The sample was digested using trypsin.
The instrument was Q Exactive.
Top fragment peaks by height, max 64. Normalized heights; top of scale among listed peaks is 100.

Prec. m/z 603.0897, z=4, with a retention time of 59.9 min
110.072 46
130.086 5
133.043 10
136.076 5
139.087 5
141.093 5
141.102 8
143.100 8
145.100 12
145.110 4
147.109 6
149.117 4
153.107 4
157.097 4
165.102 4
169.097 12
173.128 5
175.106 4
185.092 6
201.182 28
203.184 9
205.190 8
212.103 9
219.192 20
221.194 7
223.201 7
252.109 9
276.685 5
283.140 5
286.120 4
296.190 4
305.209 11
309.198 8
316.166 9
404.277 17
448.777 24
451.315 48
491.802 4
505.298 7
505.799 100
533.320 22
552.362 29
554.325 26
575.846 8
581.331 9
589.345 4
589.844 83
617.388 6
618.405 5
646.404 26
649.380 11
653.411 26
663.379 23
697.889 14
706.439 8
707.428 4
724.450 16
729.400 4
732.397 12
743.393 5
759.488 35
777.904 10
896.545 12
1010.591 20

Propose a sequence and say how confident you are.
(itraq8)-VELLHNPAFC(cam)SLATTK(itraq8)
Assignment confidence: confident, 99%

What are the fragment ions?
m/z 110.07: imm H
m/z 133.04: imm C(cam)
m/z 141.10: internal PA-CO
m/z 169.10: internal PA
m/z 212.10: internal NP
m/z 252.11: internal HN
m/z 276.69: y2^2
m/z 283.14: internal NPA
m/z 305.21: cleaved tag
m/z 316.17: internal PAF
m/z 404.28: b1
m/z 448.78: b5^2
m/z 451.32: y1
m/z 505.80: b6^2
m/z 533.32: b2
m/z 552.36: y2
m/z 554.33: b7^2
m/z 581.33: b8-NH3^2
m/z 589.84: b8^2
m/z 618.41: a3
m/z 646.40: b3
m/z 653.41: y3
m/z 663.38: b9^2
m/z 706.44: y4-H2O
m/z 707.43: y4-NH3
m/z 724.45: y4
m/z 743.39: b10^2
m/z 759.49: b4
m/z 777.90: b11-H2O^2
m/z 896.55: b5
m/z 1010.59: b6